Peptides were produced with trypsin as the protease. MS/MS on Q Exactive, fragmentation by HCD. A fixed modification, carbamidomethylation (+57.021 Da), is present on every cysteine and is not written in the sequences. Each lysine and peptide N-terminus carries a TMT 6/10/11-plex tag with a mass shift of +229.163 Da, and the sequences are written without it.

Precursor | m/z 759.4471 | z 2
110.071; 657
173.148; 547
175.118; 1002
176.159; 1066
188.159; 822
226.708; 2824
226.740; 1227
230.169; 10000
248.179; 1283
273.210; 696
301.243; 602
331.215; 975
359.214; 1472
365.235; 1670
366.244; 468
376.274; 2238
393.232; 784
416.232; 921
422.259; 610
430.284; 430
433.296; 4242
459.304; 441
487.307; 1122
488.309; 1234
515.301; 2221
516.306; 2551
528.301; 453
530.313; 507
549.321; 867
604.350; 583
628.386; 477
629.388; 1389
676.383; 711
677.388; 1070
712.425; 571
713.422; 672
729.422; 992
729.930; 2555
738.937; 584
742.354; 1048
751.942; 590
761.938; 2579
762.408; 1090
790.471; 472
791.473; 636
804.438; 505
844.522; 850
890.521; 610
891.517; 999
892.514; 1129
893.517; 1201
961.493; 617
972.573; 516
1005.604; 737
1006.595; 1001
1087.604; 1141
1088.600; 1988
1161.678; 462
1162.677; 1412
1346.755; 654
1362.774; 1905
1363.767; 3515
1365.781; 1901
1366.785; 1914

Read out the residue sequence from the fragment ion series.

Since the precursor at m/z 759.4471 has charge 2+, its neutral mass is 1516.880 Da.

y ions: C-terminus first, starting mass water plus a proton (19.018):
y1 376.274: +357.256 = K(+229.16)
y2 433.296: +57.022 = G
y4 676.383: +243.087 = maybe D + Q, or E + N, or G + W; order not shown
y6 890.521: +214.138 = maybe L/I + T; order not shown
Last y ion to whole peptide (MH+): 627.37 = a gap that this step does not resolve

Stepping through the b ions from the N-terminus, beginning from a proton (1.007):
b1 359.214: +358.207 = E with the terminal +229.16
b2 416.232: +57.018 = G
b3 515.301: +99.069 = V
b4 628.386: +113.085 = L/I

Sequence with mass gaps: EGVL<214.138><243.087>GK. L is written for L/I.

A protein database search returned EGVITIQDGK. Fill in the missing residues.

TI weighs 214.132, for the gap of 214.138.
QD weighs 243.086, for the gap of 243.087.
Total: 1516.887 Da calculated, 1516.880 Da from the precursor.

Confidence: secure, 99%
Ions assigned: 230.169: cleaved tag, 331.215: a1, 359.214: b1, 376.274: y1, 416.232: b2, 433.296: y2, 487.307: a3, 515.301: b3, 530.313: y3-18, 628.386: b4, 676.383: y4, 890.521: y6